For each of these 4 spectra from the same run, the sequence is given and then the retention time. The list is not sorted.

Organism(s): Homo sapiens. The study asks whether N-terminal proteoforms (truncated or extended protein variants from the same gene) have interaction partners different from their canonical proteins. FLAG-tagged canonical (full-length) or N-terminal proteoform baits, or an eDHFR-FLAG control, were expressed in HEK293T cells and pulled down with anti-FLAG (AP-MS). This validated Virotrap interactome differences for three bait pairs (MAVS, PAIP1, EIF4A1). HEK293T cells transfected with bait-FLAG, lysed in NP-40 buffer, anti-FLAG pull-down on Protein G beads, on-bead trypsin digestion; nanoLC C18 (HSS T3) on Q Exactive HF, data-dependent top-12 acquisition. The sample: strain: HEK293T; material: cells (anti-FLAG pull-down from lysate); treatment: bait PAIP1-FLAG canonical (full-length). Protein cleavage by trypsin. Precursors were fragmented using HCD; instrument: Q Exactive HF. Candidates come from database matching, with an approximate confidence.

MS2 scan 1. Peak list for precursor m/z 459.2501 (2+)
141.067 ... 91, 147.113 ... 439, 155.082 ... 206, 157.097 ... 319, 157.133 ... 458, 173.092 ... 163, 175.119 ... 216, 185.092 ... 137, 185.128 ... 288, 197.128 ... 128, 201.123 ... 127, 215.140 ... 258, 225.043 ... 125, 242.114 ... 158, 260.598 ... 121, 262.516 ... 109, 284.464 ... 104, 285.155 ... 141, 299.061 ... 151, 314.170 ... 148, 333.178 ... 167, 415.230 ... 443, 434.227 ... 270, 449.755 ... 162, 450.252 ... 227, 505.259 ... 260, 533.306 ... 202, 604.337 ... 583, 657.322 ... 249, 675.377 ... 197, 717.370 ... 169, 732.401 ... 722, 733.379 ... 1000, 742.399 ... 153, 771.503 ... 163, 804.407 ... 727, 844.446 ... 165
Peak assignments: y1+ +K 147.113; y3+ +GE 333.178; y4+ +T 434.227; y5+ +A 505.259; y6+ +V 604.337; y7+ +E 733.379; y8+ +A 804.407; b2+ +LA 185.128; b3+ +E 314.170; a2+ 157.133; prec-H2O++ 450.252; int(AT-H2O) 155.082; int(AT) 173.092
Putative peptide: LAEVATGEK, secure
RT: 31.5 min

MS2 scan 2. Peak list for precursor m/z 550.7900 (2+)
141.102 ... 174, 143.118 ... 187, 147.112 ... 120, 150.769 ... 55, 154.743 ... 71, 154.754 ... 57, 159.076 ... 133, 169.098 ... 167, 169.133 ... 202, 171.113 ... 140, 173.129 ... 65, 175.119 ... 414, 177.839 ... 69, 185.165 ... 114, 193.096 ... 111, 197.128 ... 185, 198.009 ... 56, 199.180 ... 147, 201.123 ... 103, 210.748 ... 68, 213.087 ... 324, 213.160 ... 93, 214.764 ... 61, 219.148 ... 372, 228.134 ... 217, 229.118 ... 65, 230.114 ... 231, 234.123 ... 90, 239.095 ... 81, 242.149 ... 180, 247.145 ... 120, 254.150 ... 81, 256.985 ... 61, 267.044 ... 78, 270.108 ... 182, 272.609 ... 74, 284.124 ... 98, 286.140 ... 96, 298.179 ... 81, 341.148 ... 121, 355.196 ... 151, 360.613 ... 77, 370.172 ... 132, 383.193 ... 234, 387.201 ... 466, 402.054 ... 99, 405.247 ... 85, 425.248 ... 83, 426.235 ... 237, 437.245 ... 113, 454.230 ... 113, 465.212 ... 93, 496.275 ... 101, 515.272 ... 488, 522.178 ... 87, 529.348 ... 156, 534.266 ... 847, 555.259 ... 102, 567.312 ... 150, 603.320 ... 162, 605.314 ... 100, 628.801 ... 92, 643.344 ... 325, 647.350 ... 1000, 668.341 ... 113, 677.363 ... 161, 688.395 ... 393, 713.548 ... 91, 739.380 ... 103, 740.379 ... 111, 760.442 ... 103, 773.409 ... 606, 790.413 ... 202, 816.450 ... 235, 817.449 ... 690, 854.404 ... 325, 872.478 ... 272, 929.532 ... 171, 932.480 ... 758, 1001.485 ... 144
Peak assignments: y1+ +R 175.119; y3+ +PD 387.201; y4+ +F 534.266; y5+ +I 647.350; y6+ +L 760.442; y7+ +G 817.449; y8+ +D 932.480; y9++ +P 515.272; b2+ +AP 169.098; b3+ +D 284.124; b4+ +G 341.148; b5+ +L 454.230; b6+ +I 567.312; y3-NH3+ 370.172; a2+ 141.102; a5+ 426.235; int(PDG) 270.108; int(DGL) 286.140; int(PDGL) 383.193; int(PDGLI) 496.275; int(PDGLIF) 643.344
Putative peptide: APDGLIFPDR, secure
RT: 63.2 min

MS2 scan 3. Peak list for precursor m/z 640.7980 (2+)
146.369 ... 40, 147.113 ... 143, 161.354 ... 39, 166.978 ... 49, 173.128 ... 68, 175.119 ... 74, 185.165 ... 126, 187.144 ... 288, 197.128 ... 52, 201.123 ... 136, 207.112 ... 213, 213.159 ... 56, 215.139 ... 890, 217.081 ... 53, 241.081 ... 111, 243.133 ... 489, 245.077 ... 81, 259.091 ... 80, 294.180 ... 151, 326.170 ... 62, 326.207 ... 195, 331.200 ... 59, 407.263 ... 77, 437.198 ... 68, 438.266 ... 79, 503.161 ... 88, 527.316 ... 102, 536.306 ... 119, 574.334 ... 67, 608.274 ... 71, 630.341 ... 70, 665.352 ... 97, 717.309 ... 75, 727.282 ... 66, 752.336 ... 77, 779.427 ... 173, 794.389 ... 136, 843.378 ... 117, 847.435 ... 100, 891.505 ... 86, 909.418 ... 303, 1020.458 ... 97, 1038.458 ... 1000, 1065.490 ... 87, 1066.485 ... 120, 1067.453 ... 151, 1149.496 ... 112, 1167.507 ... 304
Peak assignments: y1+ +K 147.113; y2+ +F 294.180; y3+ +L 407.263; y4+ +E 536.306; y5+ +E 665.352; y6+ +E 794.389; y7+ +D 909.418; y8+ +E 1038.458; y9+ +E 1167.507; b2+ +LE 243.133; y8-H2O+ 1020.458; y9-H2O+ 1149.496; b6-H2O+ 727.282; a2+ 215.139; int(ED-CO) 217.081; int(EE-H2O) 241.081; int(ED) 245.077; int(EE) 259.091; int(EEDE) 503.161
Putative peptide: LEEDEEELFK, secure
RT: 56.8 min

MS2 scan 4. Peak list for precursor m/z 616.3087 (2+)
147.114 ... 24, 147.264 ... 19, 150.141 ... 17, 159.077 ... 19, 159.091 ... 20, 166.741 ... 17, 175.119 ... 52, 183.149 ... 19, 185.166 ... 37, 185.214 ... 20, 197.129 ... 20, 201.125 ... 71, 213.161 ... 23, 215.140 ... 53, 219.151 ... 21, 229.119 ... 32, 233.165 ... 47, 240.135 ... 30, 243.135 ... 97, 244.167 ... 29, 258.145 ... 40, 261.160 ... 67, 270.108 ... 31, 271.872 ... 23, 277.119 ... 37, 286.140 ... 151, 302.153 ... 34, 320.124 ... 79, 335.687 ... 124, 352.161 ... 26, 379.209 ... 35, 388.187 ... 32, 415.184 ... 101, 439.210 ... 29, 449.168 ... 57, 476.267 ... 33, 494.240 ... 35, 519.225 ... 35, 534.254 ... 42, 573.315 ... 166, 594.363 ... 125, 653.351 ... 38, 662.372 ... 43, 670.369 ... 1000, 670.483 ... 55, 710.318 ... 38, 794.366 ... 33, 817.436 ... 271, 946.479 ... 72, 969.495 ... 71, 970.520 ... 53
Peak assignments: y1+ +R 175.119; y3+ +FG 379.209; y4+ +P 476.267; y5+ +P 573.315; y6+ +P 670.369; y6++ 335.687; y7+ +F 817.436; y8+ +E 946.479; b3+ +GDI 286.140; b4+ +E 415.184; a3+ 258.145; int(DI-CO) 201.125; int(IE-CO) 215.140; int(DI) 229.119; int(IE) 243.135; int(EF) 277.119; int(PFG) 302.153
Putative peptide: GDIEFPPPFGR, secure
RT: 75.9 min